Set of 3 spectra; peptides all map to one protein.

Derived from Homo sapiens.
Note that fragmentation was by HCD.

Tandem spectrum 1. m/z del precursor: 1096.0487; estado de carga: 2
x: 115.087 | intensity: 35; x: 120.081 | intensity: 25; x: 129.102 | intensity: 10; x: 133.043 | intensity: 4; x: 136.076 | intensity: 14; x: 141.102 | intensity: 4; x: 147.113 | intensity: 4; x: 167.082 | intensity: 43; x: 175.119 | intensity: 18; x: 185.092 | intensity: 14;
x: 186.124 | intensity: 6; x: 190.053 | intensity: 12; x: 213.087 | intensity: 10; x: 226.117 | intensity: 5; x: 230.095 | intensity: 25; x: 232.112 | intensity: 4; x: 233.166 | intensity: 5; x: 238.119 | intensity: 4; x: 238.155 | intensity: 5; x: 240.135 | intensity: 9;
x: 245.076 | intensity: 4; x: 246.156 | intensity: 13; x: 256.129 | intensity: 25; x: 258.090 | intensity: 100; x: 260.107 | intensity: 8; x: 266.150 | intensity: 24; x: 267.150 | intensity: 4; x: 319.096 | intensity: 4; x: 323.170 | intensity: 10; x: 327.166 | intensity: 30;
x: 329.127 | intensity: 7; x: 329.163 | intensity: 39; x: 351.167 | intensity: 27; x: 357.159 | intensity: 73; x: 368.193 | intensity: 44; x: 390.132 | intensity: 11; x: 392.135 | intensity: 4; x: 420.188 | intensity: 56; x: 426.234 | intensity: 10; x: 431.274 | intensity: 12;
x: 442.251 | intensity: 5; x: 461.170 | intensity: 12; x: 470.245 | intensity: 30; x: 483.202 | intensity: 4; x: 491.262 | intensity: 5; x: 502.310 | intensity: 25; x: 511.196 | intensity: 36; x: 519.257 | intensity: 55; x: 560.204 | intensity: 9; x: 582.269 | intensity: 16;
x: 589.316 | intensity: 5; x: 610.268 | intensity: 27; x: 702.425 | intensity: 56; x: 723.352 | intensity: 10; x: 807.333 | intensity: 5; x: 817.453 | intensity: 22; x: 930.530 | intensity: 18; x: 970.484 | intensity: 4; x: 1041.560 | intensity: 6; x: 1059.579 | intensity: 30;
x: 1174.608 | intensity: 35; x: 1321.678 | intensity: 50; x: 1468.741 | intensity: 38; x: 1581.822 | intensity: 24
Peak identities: {"120.081": "imm(F)", "133.043": "imm(C(cam))", "226.117": "a(3)", "240.135": "internal AAP", "323.170": "a(4)", "329.127": "internal APC[Carbamidomethyl]", "351.167": "b(4)", "357.159": "internal PC[Carbamidomethyl]V", "431.274": "y(4)", "470.245": "internal PC[Carbamidomethyl]VL", "483.202": "a(5)", "502.310": "y(5)", "511.196": "b(5)", "582.269": "a(6)", "610.268": "b(6)", "702.425": "y(7)", "723.352": "b(7)", "817.453": "y(8)", "930.530": "y(9)", "1041.560": "y(10)-H2O", "1059.579": "y(10)", "1174.608": "y(11)", "1321.678": "y(12)", "1468.741": "y(13)", "1581.822": "y(14)"}
Ranked matches: {"[Gln->pyro-Glu]-QAAPC[Carbamidomethyl]VLFFDELDSIAKARG": 0.98}

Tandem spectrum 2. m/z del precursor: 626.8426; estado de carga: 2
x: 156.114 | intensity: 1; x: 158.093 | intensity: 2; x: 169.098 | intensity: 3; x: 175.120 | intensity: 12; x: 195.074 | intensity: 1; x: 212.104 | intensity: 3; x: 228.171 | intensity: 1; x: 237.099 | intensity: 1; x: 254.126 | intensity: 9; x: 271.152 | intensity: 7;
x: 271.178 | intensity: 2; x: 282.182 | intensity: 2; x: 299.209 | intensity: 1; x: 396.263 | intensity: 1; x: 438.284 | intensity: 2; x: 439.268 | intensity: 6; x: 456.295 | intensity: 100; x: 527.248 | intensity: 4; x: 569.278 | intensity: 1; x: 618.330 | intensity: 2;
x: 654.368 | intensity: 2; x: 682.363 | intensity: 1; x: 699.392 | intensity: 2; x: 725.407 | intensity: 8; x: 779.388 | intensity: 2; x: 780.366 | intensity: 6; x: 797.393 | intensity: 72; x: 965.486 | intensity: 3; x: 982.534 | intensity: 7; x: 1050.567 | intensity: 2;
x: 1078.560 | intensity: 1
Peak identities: {"158.093": "y(1)-NH3", "169.098": "internal PA", "175.120": "y(1)", "212.104": "internal PN", "254.126": "b(2)-NH3", "271.152": "b(2)", "271.178": "y(2)-NH3", "282.182": "internal PAL", "438.284": "y(4)-H2O", "439.268": "y(4)-NH3", "456.295": "y(4)", "527.248": "internal PNSID", "569.278": "b(5)", "618.330": "precursor-NH3++", "654.368": "a(6)", "682.363": "b(6)", "779.388": "b(7)-H2O", "780.366": "b(7)-NH3", "797.393": "b(7)", "965.486": "b(9)", "982.534": "y(9)", "1050.567": "a(10)", "1078.560": "b(10)"}
Ranked matches: {"NRPNSIDPALR": 0.99}

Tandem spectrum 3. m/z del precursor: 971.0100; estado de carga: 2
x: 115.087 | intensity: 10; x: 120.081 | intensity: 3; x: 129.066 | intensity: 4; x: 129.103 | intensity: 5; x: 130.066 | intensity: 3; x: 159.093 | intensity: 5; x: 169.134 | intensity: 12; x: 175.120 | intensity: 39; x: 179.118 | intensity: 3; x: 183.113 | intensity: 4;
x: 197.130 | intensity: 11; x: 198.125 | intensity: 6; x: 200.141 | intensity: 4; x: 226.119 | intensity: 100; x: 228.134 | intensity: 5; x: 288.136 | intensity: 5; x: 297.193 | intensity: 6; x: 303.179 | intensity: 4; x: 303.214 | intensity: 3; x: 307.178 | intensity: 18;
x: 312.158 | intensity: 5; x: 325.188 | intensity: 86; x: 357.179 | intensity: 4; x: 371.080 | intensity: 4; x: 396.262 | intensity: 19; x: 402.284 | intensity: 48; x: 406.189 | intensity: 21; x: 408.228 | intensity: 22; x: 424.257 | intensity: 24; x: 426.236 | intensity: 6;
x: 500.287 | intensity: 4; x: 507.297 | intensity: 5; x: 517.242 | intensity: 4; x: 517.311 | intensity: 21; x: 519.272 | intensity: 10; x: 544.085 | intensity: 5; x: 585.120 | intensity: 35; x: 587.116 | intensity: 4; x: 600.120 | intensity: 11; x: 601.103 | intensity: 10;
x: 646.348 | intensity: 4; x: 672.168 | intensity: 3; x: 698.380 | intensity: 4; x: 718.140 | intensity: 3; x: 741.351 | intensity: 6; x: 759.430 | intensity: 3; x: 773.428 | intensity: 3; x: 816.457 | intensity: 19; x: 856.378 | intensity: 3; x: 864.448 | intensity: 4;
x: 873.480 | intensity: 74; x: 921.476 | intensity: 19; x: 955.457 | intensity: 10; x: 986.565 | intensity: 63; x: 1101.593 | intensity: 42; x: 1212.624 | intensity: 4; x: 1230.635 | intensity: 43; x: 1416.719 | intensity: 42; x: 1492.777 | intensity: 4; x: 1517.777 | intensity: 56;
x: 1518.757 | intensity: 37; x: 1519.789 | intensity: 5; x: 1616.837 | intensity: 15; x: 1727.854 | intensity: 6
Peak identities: {"159.093": "imm(W)", "169.134": "a(2)", "175.120": "y(1)", "179.118": "b(2)-H2O", "197.130": "b(2)", "198.125": "internal PQ-CO", "200.141": "internal QV-CO", "226.119": "internal PQ", "228.134": "internal QV", "288.136": "internal TW", "297.193": "a(3)", "303.214": "y(2)", "307.178": "b(3)-H2O", "325.188": "b(3)", "357.179": "internal GGLE", "396.262": "a(4)", "402.284": "y(3)", "424.257": "b(4)", "426.236": "internal PQVT", "500.287": "y(4)-NH3", "507.297": "b(5)-H2O", "517.311": "y(4)", "646.348": "y(5)", "759.430": "y(6)", "816.457": "y(7)", "873.480": "y(8)", "921.476": "y(16)++", "955.457": "b(8)", "986.565": "y(9)", "1101.593": "y(10)", "1212.624": "y(11)-H2O", "1230.635": "y(11)", "1416.719": "y(12)", "1517.777": "y(13)", "1616.837": "y(14)", "1727.854": "y(15)-NH3"}
Ranked matches: {"VPQVTWEDIGGLEDVKR": 0.99}

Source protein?
Transitional endoplasmic reticulum ATPase (VCP, P55072).

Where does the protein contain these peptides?
NRPNSIDPALR (348-358), VPQVTWEDIGGLEDVKR (471-487), QAAPCVLFFDELDSIAKARG (568-587).

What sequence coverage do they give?
Of the 806 residues in the protein, the peptides cover 48, or 6%.